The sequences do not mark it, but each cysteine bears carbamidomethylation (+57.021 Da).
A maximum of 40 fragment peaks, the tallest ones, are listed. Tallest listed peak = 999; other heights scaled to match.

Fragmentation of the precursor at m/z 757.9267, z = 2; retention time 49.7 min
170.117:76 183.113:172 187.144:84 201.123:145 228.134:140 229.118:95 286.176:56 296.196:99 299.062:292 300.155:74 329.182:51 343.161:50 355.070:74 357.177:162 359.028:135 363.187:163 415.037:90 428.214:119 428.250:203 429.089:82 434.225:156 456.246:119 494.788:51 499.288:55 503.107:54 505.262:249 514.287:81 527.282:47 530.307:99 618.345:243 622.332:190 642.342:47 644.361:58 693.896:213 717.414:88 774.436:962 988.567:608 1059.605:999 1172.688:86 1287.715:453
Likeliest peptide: GAVDLAK(hib)GVIAASEK
Reliability: 90%
Other possibilities: none found
PTMs: hydroxyisobutyrylation on K7; Molecular formula: C66H115N17O23; Calculated monoisotopic mass: 1513.8352 Da; Error: +2.4 ppm; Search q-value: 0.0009; Neutral mass: 1513.839 Da; Residues whose order the peaks leave open: G1-A2, S13-K15
Peak labels: 363.187 y3 | 434.225 y4 | 505.262 y5 | 618.345 y6 | 717.414 y7 | 774.436 y8 | 988.567 y9 | 494.788 y9^2 | 1059.605 y10 | 530.307 y10^2 | 1172.688 y11 | 1287.715 y12 | 644.361 y12^2 | 693.896 y13^2 | 228.134 b3 | 343.161 b4 | 456.246 b5 | 527.282 b6 | 428.250 a5 | 499.288 a6 | 201.123 int DL-CO | 229.118 int DL | 286.176 int AK(hib) | 300.155 int DLA | 514.287 int DLAK(hib)

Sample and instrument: Mycelia grown in YEPD, lysed in urea buffer, TCA/acetone precipitated, trypsin digested, high-pH reverse-phase fractionated, anti-lactyllysine immunoaffinity enriched; nanoLC C18 reversed-phase, Q Exactive Orbitrap data-dependent MS/MS. Experimental condition: organism: Botrytis cinerea; strain: B05.10; material: mycelium; genotype: wild type; medium: YEPD; extract: anti-lactyllysine enriched tryptic peptides. Enzyme: trypsin. Fragmentation: HCD; instrument: Q Exactive HF.